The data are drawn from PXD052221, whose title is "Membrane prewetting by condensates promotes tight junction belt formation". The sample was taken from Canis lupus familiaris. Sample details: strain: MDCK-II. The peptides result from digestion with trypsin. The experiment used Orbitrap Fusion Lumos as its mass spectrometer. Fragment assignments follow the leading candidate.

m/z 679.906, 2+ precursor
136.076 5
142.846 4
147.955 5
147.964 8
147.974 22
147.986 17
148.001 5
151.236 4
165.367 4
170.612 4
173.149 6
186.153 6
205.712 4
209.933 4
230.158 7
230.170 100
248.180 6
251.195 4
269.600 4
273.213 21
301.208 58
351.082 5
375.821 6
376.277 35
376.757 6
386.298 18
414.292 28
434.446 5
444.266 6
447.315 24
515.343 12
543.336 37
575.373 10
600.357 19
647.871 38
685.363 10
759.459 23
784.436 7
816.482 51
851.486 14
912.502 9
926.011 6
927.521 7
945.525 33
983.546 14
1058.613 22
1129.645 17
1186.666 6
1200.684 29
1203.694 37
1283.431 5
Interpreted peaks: 376.277 y1 +K[TMT6plex], 447.315 y2 +A, 575.373 y3 +Q, 759.459 y5 +PS, 816.482 y6 +G, 945.525 y7 +E, 1058.613 y8 +I, 301.208 b1 +[TMT6plex]-A, 414.292 b2 +I, 543.336 b3 +E, 600.357 b4 +G, 784.436 b6 +PS, 912.502 b7 +Q, 983.546 b8 +A, 927.521 y7-H2O, 273.213 a1, 386.298 a2, 515.343 a3, 230.170 intact tag
Possible identities: {"[TMT6plex]-AIEGPSQAK[TMT6plex]": 0.99}
Modified residues: a TMT 6/10/11-plex tag on the N-terminus and a TMT 6/10/11-plex tag on K9
Calculated monoisotopic mass: 1357.7971 Da
Matched intensity: 63%
Bonds covered: 7 of 8
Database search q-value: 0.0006
Protein's organism: Canis lupus
Termini: one end was not made by the enzyme